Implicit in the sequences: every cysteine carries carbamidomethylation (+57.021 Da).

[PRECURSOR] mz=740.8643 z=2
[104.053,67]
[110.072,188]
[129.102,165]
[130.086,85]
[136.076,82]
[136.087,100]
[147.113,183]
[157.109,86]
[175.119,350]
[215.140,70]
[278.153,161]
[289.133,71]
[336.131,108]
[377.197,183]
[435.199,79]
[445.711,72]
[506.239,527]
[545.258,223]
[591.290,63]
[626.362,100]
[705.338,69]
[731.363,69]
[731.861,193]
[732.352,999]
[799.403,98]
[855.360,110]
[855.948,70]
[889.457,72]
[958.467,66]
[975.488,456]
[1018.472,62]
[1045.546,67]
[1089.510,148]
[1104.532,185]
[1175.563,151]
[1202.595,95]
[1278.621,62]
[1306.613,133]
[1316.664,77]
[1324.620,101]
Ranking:
#1 RLVQEAYDEAMR 99%
Calculated monoisotopic mass: 1479.7140 Da | Precursor error: +0.0 ppm | Intensity explained: 63% | Backbone bonds with an ion: 6 of 11 | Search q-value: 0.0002 | Protein: ATP-dependent zinc metalloprotease FtsH (ftsH, A0ABX6EL34) | Precursor neutral mass: 1479.714 Da | Residues whose order the peaks leave open: L2-E5, A6-D8
Fragment annotation: 732.352 is parent-NH3(2+), 506.239 is y(4), 975.488 is b(8), 175.119 is y(1), 731.861 is parent-H2O(2+), 1104.532 is b(9), 377.197 is y(3), 1175.563 is b(10), 1306.613 is b(11), 855.360 is y(7), 1324.620 is y(11), 626.362 is b(5), 157.109 is y(1)-H2O, 136.076 is imm. Y, 289.133 is y(2)-NH3, 104.053 is imm. M, 958.467 is b(8)-NH3, 1278.621 is a(11)

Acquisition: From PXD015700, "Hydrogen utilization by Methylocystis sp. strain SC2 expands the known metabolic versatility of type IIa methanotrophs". Sample source (organism): Methylocystis hydrogenophila. Proteins were proteolysed with trypsin. The instrument in this experiment was Q Exactive.